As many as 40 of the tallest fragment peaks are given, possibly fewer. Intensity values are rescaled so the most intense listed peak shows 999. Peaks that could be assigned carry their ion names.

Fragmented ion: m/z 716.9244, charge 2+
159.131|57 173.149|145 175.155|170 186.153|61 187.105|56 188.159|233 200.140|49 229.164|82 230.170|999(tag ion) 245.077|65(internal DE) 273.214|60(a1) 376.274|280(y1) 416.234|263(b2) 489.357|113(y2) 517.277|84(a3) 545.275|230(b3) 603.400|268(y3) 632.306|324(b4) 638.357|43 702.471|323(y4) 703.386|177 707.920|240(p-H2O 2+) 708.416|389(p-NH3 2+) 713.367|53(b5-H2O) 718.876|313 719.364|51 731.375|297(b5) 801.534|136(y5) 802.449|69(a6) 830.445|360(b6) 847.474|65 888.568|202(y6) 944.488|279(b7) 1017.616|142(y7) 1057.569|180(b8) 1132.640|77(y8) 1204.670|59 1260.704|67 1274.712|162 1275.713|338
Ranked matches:
1) [+229.1629]-ADESVVNIK[+229.1629]	secure
Mods: a TMT 6/10/11-plex tag on the N-terminus and a TMT 6/10/11-plex tag on K9
Molecular formula: C57[13C]8H111N13[15N]2O20
Mass error: +0.2 ppm
Explained intensity: 72%
Protein: 2-C-methyl-D-erythritol 2,4-cyclodiphosphate synthase (ispF, A0A0F6PJP8)

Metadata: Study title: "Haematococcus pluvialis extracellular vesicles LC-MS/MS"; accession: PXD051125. Conditions of this sample: organism: Haematococcus pluvialis; material: extracellular vesicles from culture medium; treatment: high light (350 µmol/m2/s) and sodium acetate (45 mM) stress; extract: exosome protein extraction kit, tryptic peptides; method: TMT labelling, HPLC fractionation, LC-MS/MS. Digested with trypsin.